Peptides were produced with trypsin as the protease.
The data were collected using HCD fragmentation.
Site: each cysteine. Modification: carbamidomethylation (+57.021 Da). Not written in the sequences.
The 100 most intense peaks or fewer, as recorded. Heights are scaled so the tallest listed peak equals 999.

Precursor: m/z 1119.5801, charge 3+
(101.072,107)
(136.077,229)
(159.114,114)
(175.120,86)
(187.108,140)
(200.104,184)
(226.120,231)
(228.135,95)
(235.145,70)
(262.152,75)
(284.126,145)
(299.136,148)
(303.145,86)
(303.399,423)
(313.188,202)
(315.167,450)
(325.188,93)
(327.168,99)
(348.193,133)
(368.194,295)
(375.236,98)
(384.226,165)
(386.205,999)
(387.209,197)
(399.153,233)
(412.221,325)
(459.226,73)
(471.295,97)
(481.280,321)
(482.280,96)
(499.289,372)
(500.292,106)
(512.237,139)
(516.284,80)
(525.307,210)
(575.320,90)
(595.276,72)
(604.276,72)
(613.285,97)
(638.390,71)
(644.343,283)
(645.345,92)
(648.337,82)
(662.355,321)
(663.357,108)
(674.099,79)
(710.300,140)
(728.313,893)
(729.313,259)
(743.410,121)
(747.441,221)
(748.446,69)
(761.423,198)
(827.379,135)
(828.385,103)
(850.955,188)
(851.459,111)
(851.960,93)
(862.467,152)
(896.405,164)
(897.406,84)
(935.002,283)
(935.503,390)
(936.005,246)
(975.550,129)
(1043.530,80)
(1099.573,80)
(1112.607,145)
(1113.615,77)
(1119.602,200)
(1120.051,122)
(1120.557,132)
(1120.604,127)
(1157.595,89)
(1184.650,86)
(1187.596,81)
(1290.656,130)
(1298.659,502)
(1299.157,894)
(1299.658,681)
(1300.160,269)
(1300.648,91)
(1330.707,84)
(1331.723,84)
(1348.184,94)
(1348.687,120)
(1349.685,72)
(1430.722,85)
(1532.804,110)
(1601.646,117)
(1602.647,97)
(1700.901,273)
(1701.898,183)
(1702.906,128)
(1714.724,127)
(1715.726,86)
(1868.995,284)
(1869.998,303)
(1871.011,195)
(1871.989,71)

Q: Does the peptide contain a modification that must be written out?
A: Modifications to report: none.

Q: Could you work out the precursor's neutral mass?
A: Result 3355.718 Da; calc: (m/z − 1.00728) × 3.

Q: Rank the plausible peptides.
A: SVQAIYVPADDLTDPAPATTFAHLDATTVLSR
ID confidence: 99%

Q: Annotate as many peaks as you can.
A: imm(Q) = 101.072, imm(Y) = 136.077, a(2) = 159.114, y(1) = 175.120, b(2) = 187.108, int QA = 200.104, int VQ = 228.135, y(2) = 262.152, int PAD = 284.126, int QAI = 313.188, b(3) = 315.167, int AIY = 348.193, b(4)-H2O = 368.194, y(3) = 375.236, b(4) = 386.205, b(4) isotope = 387.209, int PADD = 399.153, a(5) = 471.295, b(5)-H2O = 481.280, b(5)-H2O isotope = 482.280, b(5) = 499.289, b(5) isotope = 500.292, int PADDL = 512.237, int PADDLT = 613.285, b(6)-H2O = 644.343, b(6)-H2O isotope = 645.345, b(6) = 662.355, b(6) isotope = 663.357, b(7)-H2O = 743.410, y(7) = 747.441, y(7) isotope = 748.446, b(7) = 761.423, y(16)++ = 850.955, y(16)++ isotope = 851.459, y(16)++ 2nd isotope = 851.960, y(8) = 862.467, y(18)++ = 935.002, y(18)++ isotope = 935.503, y(18)++ 2nd isotope = 936.005, y(9) = 975.550, y(21)++ = 1099.573, y(10) = 1112.607, y(10) isotope = 1113.615, y(25)++ = 1298.659, y(25)++ isotope = 1299.157, y(25)++ 2nd isotope = 1299.658, y(25)++ 3rd isotope = 1300.160, y(12) = 1330.707, y(26)++ = 1348.184, y(26)++ isotope = 1348.687, y(14) = 1532.804, y(16) = 1700.901, y(16) isotope = 1701.898, y(16) 2nd isotope = 1702.906, y(18) = 1868.995, y(18) isotope = 1869.998, y(18) 2nd isotope = 1871.011

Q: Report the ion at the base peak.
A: m/z 386.205 is due to b(4), that is, the first 4 residues (SVQA), charge 1+.